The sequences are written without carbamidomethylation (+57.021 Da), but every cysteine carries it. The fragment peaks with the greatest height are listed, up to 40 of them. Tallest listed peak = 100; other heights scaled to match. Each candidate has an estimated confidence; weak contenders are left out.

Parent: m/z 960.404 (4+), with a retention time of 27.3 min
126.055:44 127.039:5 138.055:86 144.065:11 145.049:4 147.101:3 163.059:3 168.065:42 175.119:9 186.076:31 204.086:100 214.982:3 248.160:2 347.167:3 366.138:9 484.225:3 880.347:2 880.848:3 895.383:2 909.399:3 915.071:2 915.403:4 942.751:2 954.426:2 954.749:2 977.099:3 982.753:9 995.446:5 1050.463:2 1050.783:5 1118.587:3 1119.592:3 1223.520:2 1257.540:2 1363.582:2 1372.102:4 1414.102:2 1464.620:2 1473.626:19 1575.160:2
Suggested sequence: ALN[+1095.3966]HSEYFHQCVFDLCTHHGDR
Match confidence: probable
Alternative assignments: none close
Modifications: an N-glycan of composition HexNAc3Hex3 on N3; Formula: C160H236N40O66S2; Calculated mass: 3837.5782 Da; Share of listed intensity explained: 76%; Bond coverage: 5 of 21; Precursor neutral mass: 3837.587 Da; Order taken from the database: A1-V12, F13-D14, L15-H18, G20-D21
Annotation: 175.119: y1 +R | 347.167: y3 +GD | 484.225: y4 +H | 995.446: y8 | 1257.540: y10 +FD | 138.055: oxonium HexNAc fragment | 144.065: oxonium HexNAc fragment | 168.065: oxonium HexNAc-2H2O | 186.076: oxonium HexNAc-H2O | 204.086: oxonium HexNAc | 366.138: oxonium HexHexNAc | 915.071: Y0^3 | 982.753: Y1^3 | 1372.102: Y0^2 | 1473.626: Y1^2 | 915.403: Y0^3+i

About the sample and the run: The sample originates from Mus musculus. The study compares the proteome of small extracellular vesicles isolated from orthotopic prostate tumours in nude mice with those from normal prostate tissue, to find metabolic changes linked to prostate cancer. Tumours came from implanted luciferase-labelled prostate cancer cells, and tissues were harvested after four weeks. The sample: material: prostate tissue small extracellular vesicles; extract: ultracentrifugation with iodixanol density cushion. Protease for the digest: trypsin. Instrument: Q Exactive HF (fragmentation by HCD).